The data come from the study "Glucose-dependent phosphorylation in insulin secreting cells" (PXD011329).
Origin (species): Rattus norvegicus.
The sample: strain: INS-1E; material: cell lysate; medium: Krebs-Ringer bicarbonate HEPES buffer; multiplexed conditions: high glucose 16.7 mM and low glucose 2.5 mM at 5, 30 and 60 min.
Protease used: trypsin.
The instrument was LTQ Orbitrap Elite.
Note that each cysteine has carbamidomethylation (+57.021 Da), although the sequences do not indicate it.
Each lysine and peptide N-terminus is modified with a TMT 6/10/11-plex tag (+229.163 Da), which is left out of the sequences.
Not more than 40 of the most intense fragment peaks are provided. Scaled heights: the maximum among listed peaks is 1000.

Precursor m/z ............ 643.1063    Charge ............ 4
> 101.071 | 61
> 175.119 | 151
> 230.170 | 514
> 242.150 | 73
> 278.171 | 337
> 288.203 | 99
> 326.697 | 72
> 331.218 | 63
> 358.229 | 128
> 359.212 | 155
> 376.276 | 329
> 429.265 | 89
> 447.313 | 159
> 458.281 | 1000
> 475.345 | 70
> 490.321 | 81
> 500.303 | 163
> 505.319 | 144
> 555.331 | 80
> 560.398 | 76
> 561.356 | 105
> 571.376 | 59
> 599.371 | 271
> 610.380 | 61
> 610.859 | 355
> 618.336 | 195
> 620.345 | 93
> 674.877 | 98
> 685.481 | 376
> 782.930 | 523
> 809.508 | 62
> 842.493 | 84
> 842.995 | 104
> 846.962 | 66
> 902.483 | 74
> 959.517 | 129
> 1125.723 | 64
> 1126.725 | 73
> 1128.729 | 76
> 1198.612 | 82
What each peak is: 101.071: Q immonium | 230.170: whole tag | 331.218: a1 | 359.212: b1 | 376.276: y1 | 458.281: b2 | 505.319: y2 | 555.331: b3 | 620.345: y3 | 782.930: y12(2+) | 846.962: y13(2+) | 902.483: y14-NH3(2+) | 959.517: y15(2+) | 1198.612: y9
Call: EVPPPQQPLRPPSPAEDEK
Confidence in the match: 99%
Lower-ranked matches: nothing close
Modifications: only the fixed ones | Formula: C109[13C]8H187N27[15N]2O35 | Calculated monoisotopic mass: 2568.3953 Da | Mass error: +0.3 ppm | Protein match: Glucosidase 2 subunit beta (Prkcsh, F7EM53) | Residues: 334-352 | Protein's organism: Rattus norvegicus | Observed mass: 2568.396 Da